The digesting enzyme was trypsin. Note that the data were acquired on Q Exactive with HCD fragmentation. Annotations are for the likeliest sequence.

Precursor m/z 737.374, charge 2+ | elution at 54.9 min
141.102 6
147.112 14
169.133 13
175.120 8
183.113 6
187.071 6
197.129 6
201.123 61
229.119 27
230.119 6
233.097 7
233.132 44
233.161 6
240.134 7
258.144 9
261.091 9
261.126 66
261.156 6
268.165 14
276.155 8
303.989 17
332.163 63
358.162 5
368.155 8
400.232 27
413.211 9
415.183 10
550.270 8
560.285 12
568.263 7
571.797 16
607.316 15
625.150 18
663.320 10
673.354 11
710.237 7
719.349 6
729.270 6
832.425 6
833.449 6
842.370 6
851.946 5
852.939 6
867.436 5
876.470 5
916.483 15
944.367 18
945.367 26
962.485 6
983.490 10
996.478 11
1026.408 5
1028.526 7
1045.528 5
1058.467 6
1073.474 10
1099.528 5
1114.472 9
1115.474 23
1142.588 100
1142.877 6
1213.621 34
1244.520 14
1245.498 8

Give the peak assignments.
{"147.11": "y1 +K", "276.16": "y2 +E", "413.21": "y3 +H", "560.29": "y4 +F", "916.48": "y8", "1045.53": "y9 +E", "1142.59": "y10 +P", "571.80": "y10^2", "1213.62": "y11 +A", "607.32": "y11^2", "261.13": "b2 +M(+15.99)I", "332.16": "b3 +A", "258.14": "y2-H2O", "197.13": "b2-CH4SO", "268.17": "b3-CH4SO", "233.13": "a2", "183.11": "internal-SL-H2O", "187.07": "internal-EG", "201.12": "internal-SL"}

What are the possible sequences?
M(+15.99)IAPEGSLVFHEK (0.99)

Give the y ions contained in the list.
y1, y2, y3, y4, y8, y9, y10 and y11.

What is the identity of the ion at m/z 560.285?
Ion y4 is the peak at m/z 560.285: the last 4 residues (FHEK), charge 1+.

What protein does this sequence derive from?
Phosphatidylinositol transfer protein beta isoform (PITPNB, Q9TR36), residues 74 to 86.

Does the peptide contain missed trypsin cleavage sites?
No missed sites.